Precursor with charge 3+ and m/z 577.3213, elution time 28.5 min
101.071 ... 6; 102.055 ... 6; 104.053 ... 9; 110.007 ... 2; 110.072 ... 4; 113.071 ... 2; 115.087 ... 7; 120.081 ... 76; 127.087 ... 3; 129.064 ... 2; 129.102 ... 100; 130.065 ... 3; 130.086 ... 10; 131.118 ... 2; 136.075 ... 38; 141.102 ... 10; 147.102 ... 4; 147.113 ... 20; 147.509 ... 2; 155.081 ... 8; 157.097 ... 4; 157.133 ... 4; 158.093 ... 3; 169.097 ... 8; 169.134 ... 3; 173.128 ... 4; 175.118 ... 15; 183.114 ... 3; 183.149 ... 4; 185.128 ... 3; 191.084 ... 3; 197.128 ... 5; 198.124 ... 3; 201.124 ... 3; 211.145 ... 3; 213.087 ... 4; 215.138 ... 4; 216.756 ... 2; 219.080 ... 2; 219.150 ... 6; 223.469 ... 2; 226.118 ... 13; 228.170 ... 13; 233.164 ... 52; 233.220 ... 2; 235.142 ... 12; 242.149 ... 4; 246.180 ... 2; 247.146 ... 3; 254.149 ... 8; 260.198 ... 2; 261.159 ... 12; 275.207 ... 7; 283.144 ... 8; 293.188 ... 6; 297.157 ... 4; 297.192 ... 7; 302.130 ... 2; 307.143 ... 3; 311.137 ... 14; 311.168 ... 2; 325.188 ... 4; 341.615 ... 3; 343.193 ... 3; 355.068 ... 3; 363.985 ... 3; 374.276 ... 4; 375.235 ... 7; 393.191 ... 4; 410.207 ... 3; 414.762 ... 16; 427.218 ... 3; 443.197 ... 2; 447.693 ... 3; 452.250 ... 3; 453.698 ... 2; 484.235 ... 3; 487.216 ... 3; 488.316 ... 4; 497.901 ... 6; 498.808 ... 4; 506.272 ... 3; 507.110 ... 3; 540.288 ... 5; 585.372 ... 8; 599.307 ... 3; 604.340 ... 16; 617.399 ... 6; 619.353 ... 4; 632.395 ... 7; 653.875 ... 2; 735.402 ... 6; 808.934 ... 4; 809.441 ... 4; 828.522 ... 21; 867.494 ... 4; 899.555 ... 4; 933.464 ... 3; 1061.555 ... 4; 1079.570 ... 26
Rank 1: LFYVKPDSYSGVVKK, very strong
Mods: none
Molecular formula: C83H128N18O22
Intensity explained: 51%
Precursor neutral mass: 1728.942 Da
Marked peaks: 147.113 (y1 +K), 275.207 (y2 +K), 374.276 (y3 +V), 617.399 (y6 +SGV), 867.494 (y8 +SY), 1079.570 (y10 +PD), 540.288 (y10++), 604.340 (y11++ +K), 653.875 (y12++ +V), 735.402 (y13++ +Y), 808.934 (y14++ +F), 261.159 (b2 +LF), 129.102 (y1-H2O), 130.086 (y1-NH3), 1061.555 (y10-H2O), 933.464 (b8-NH3), 233.164 (a2), 410.207 (internal FYV), 120.081 (immonium F), 136.075 (immonium Y), 809.441 (y14++ isotope)

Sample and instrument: The biological source of the sample is Salmo salar. Experimental condition: material: blood serum. The protease here was trypsin. For these measurements the instrument was Q Exactive and fragmentation was done by HCD.